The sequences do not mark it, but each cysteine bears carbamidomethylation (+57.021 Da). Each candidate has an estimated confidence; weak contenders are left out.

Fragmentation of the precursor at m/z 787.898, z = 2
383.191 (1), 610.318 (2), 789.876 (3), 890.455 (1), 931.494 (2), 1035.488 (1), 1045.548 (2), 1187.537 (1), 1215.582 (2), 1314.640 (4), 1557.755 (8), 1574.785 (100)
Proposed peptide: GPVEFNHAISYVNK
Match probability: 90%
Modifications: none
Molecular formula: C72H107N19O21
Theoretical neutral mass: 1573.7889 Da
Matched intensity: 90%
Bonds covered: 6 of 13
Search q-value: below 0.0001
Protein's organism: Periconia digitata
Measured neutral mass: 1573.781 Da
Residues whose order the peaks leave open: G1-E4, H7-I9, S10-Y11, N13-K14
What each peak is:
- y(5), 610.318
- y(8), 931.494
- y(9), 1045.548
- b(4), 383.191
- b(11), 1215.582
- b(12), 1314.640
- b(10)-NH3, 1035.488
- precursor, 1574.785

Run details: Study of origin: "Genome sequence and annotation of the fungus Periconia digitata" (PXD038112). Sample from Periconia digitata. The sample: strain: Y3 (CNCM I-4278); material: mycelium. enzyme=trypsin. Spectrometer: timsTOF Pro.